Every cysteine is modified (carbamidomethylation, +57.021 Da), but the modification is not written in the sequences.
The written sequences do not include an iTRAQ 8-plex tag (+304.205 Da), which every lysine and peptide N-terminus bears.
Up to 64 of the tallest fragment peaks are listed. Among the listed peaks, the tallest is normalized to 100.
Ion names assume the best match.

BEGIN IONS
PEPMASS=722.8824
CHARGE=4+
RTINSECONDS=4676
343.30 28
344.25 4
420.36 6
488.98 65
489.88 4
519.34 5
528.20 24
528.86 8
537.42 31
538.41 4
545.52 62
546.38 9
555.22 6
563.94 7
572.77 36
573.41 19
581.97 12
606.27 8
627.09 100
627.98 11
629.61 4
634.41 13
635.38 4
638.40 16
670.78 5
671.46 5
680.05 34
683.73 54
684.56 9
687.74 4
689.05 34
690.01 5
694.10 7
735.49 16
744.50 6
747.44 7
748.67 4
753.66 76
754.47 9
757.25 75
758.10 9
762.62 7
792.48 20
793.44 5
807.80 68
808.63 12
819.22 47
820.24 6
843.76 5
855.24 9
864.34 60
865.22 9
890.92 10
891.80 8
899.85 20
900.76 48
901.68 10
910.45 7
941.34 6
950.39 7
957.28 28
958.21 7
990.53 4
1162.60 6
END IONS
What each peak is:
343.30  y3
420.36  b1
488.98  y9++
545.52  y10++
581.97  b9++
606.27  b3
627.09  y11++
683.73  y12++
735.49  b4
753.66  b12-H2O++
757.25  y13++
762.62  b12++
792.48  b5
793.44  b5 isotope
807.80  y14++
819.22  b13++
855.24  y15-H2O++
864.34  y15++
899.85  y16++
900.76  b14++
950.39  y17++
957.28  b15++
990.53  b7
1162.60  b9
Best hit: DGEEGPTTALTFLYLPRPPADPAR
Assignment confidence: 99%
Monoisotopic mass: 2887.5023 Da; Precursor mass error: -0.6 ppm; Explained intensity: 66%; Backbone bonds with an ion: 14 of 23; Protein match: Solute carrier family 12 member 9 (Slc12a9, Q66HR0); Protein positions: 859-882; Neutral mass: 2887.500 Da; Order not fixed by the main ion series: G2-E3, P6-T7, P16-D21, P22-R24

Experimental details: Material from Rattus rattus was analysed. Digestion: trypsin. Recorded with CID fragmentation (instrument: LTQ Orbitrap Velos). MS2 resolution: low (0.5 m/z tolerance).